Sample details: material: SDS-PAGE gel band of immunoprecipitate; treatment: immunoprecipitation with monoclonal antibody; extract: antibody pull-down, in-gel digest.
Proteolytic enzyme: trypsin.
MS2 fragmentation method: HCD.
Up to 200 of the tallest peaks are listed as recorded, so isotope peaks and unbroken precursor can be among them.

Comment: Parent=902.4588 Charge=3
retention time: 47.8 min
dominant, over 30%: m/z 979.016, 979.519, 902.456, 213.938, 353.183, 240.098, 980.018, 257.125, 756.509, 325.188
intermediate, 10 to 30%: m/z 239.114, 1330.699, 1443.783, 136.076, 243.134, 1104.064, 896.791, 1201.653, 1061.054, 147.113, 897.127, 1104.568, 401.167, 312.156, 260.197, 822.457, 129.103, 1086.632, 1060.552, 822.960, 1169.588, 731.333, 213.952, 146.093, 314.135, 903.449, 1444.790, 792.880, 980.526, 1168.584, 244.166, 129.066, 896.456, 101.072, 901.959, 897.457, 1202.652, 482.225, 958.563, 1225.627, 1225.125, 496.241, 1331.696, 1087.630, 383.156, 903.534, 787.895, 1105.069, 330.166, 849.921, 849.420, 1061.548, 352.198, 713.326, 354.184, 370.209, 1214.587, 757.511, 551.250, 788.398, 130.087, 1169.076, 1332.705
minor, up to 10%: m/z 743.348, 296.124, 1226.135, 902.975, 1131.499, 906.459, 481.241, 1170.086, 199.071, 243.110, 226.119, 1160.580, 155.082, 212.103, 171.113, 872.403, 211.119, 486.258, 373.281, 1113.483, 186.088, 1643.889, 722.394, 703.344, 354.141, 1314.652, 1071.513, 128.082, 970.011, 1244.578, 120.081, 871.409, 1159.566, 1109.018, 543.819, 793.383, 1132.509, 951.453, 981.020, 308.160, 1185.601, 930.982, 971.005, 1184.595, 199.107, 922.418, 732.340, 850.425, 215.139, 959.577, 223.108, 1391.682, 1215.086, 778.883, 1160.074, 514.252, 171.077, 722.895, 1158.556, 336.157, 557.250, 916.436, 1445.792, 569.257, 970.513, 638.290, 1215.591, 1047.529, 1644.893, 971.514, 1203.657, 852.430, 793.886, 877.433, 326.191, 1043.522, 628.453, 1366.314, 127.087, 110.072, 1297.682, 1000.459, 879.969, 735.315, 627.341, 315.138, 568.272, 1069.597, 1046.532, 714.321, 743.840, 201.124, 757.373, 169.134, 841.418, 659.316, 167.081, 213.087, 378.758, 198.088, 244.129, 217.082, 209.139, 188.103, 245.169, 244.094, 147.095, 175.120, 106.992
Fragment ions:
147.113	y1
260.197	y2
373.281	y3
628.453	y5
756.509	y6
378.758	y6^2
958.563	y8
1086.632	y9
543.819	y9^2
1201.653	y10
1330.699	y11
1443.783	y12
722.394	y12^2
1643.889	y14
822.457	y14^2
879.969	y15^2
979.016	y17^2
1060.552	y18^2
1104.064	y19^2
1168.584	y20^2
1225.125	y21^2
257.125	b2
370.209	b3
129.103	y1-H2O
130.087	y1-NH3
1069.597	y9-NH3
970.011	y17-H2O^2
239.114	b2-H2O
240.098	b2-NH3
352.198	b3-H2O
353.183	b3-NH3
481.241	b4-H2O
482.225	b4-NH3
568.272	b5-H2O
569.257	b5-NH3
731.333	b6-H2O
1131.499	b10-H2O
1244.578	b11-H2O
1214.587	b21-H2O^2
101.072	a1
896.456	p-H2O^3
902.456	p^3
171.113	internal-PT-CO
199.071	internal-ES-H2O
199.107	internal-PT
201.124	internal-SI
215.139	internal-IE-CO
217.082	internal-ES
243.134	internal-IE
244.094	internal-DQ
296.124	internal-PTD-H2O
312.156	internal-IES-H2O
314.135	internal-PTD
330.166	internal-IES
401.167	internal-PTDS
514.252	internal-PTDSI
136.076	Y immonium
315.138	internal-PTD 13C
354.184	b3-NH3 13C
722.895	y12^2 13C
732.340	b6-H2O 13C
757.511	y6 13C
822.960	y14^2 13C
896.791	p-H2O^3 13C
897.127	p-H2O^3 13C2
897.457	p-H2O^3 13C3
970.513	y17-H2O^2 13C
979.519	y17^2 13C
980.018	y17^2 13C2
980.526	y17^2 13C3
1061.054	y18^2 13C
1061.548	y18^2 13C2
1087.630	y9 13C
1104.568	y19^2 13C
1105.069	y19^2 13C2
1132.509	b10-H2O 13C
1169.076	y20^2 13C
1202.652	y10 13C
1203.657	y10 13C2
1215.086	b21-H2O^2 13C
1215.591	b21-H2O^2 13C2
1225.627	y21^2 13C
1226.135	y21^2 13C2
1331.696	y11 13C
1332.705	y11 13C2
1444.790	y12 13C
1445.792	y12 13C2
1644.893	y14 13C
Sequence: QQIESYPTDSILEDQSDQRVIIK
Estimated confidence: very strong, 99%
Formula: C116H189N31O43
Calculated monoisotopic mass: 2704.3556 Da
Mass error: -0.4 ppm
Backbone bonds with an ion: 17 of 22
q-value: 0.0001